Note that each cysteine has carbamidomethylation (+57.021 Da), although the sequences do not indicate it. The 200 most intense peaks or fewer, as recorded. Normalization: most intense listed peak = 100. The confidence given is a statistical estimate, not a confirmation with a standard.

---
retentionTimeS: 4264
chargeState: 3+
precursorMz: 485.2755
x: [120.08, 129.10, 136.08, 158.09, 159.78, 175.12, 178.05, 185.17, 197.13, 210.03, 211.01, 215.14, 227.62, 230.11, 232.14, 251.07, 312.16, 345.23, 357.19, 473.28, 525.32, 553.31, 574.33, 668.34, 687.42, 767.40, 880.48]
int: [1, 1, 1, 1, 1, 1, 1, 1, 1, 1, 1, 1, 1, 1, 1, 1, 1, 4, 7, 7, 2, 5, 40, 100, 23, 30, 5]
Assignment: REAPVDVLTQIGR - 99%
Explained intensity: 99%
Backbone bonds with an ion: 10 of 12
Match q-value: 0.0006
Neutral mass: 1452.805 Da
Order not shown by the fragments: R1-A3
Annotation: y1 (175.12); y2 (232.14); y3 (345.23); y4 (473.28); y5 (574.33); y6 (687.42); b3 (357.19); b4^2 (227.62); b5 (553.31); b6 (668.34); b7 (767.40); b8 (880.48); y1-NH3 (158.09); a5 (525.32); int PV (197.13); int LT (215.14); int TQ (230.11); int PVD (312.16)

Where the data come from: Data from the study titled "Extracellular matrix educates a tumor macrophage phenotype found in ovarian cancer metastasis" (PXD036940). The origin of the sample is Homo sapiens. Peptides were generated by digestion with trypsin. MS instrument: Q Exactive.